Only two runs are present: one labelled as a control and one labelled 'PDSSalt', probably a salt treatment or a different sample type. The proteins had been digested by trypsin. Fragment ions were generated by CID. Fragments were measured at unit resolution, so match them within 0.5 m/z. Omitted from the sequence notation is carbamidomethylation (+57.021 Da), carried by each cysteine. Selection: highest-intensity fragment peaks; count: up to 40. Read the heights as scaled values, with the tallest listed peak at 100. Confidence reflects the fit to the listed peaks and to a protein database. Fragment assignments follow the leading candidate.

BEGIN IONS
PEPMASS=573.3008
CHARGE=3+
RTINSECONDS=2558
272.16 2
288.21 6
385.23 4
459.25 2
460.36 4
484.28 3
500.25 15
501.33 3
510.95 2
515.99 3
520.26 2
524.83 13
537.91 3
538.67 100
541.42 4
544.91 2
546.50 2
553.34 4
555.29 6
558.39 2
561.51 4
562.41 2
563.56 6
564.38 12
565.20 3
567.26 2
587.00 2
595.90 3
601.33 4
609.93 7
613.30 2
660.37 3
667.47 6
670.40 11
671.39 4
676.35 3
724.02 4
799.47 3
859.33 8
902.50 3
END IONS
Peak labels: y2 at 272.16 | y3 at 385.23 | y4 at 500.25 | y5 at 613.30 | y6 at 670.40 | y7 at 799.47 | b7 at 676.35 | b10^2 at 524.83 | b11^2 at 553.34 | b12^2 at 609.93 | b13^2 at 667.47 | b14^2 at 724.02 | y4 13C at 501.33 | y6 13C at 671.39
Call: APTHAVVNEEGLDLPR - fairly confident
Modifications: none | Molecular formula: C74H120N22O25 | Monoisotopic mass: 1716.8795 Da | Mass error: +0.6 ppm | Explained intensity: 29% | Cleavages seen: 7 of 15 | Stretches of unproven order: A1-V7, N8-E9, P15-R16